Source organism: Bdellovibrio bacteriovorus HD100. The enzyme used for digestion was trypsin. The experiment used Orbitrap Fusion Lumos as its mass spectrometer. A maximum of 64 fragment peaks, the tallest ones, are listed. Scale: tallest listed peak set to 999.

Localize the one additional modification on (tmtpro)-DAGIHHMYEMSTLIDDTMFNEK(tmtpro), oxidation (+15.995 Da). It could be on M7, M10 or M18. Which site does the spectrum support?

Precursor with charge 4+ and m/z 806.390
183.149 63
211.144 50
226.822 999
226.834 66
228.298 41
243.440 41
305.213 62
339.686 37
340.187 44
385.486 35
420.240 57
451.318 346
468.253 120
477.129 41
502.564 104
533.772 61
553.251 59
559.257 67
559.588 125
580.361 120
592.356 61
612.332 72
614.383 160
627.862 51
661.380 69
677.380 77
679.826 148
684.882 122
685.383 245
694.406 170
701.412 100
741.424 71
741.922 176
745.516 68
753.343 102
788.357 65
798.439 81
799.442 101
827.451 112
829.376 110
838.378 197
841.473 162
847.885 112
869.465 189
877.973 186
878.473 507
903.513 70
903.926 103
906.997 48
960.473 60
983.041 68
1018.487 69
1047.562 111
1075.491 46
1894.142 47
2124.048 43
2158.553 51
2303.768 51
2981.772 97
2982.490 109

Compatible with b7++ at 533.772 and b9++ at 679.826: M10. Not compatible: M7. The site that agrees with b10+++ at 502.564, b10++ at 753.343 and b13++ at 903.926 is M10 and not M18. Position of the modification: M10. Written out: (tmtpro)-DAGIHHMYEM(ox)STLIDDTMFNEK(tmtpro).

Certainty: 99%
Interpreted peaks: 305.213 -> tag ion; 420.240 -> b1; 451.318 -> y1; 468.253 -> b6++; 502.564 -> b10+++; 533.772 -> b7++; 580.361 -> y2; 661.380 -> b4; 677.380 -> y3-NH3; 679.826 -> b9++; 694.406 -> y3; 753.343 -> b10++; 798.439 -> b5; 838.378 -> b12-H2O++; 841.473 -> y4; 903.926 -> b13++; 960.473 -> b14++; 1075.491 -> b16++